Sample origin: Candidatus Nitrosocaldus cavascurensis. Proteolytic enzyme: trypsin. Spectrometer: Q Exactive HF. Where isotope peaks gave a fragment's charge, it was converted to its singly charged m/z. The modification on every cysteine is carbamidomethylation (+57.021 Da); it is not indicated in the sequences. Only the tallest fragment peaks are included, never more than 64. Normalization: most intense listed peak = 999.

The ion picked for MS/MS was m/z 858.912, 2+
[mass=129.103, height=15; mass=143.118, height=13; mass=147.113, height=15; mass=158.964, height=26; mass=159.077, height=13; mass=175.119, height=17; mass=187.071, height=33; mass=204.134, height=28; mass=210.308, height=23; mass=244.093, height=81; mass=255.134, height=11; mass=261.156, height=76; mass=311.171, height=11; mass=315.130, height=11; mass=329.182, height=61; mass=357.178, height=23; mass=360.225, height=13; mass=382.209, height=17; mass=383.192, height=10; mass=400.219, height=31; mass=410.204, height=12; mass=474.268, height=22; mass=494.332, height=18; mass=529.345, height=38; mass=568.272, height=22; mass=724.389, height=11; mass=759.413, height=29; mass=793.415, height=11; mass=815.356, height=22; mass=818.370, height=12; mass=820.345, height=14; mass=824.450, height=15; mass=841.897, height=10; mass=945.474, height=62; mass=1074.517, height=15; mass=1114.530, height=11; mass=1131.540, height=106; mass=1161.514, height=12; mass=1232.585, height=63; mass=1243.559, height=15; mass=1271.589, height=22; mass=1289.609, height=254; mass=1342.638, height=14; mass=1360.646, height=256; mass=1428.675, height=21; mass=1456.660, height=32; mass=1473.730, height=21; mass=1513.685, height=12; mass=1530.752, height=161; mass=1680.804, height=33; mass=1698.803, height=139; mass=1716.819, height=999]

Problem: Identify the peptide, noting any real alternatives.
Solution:
* GEGLAGTGEGEREGGVGGK - 99%

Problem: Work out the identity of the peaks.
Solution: 147.113 (y1), 204.134 (y2), 261.156 (y3), 360.225 (y4), 474.268 (y6), 759.413 (y8), 945.474 (y10), 1074.517 (y11), 1131.540 (y12), 1232.585 (y13), 1289.609 (y14), 1360.646 (y15), 1473.730 (y16), 1530.752 (y17), 187.071 (b2), 244.093 (b3), 357.178 (b4), 1243.559 (b13), 1456.660 (b16), 1513.685 (b17), 129.103 (y1-H2O), 400.219 (y5-NH3), 1271.589 (y14-H2O), 1342.638 (y15-H2O), 410.204 (b5-H2O), 568.272 (b7-H2O), 159.077 (a2), 329.182 (a4), 1428.675 (a16), 1716.819 (precursor)

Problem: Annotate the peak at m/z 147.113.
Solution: m/z 147.113 is identified as y1, representing the last residue (K), charge 1+.

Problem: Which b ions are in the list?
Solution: b2, b3, b4, b13, b16 and b17.

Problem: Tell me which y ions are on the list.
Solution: y1, y2, y3, y4, y6, y8, y10, y11, y12, y13, y14, y15, y16 and y17.

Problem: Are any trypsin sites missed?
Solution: 1 left uncut: after R12.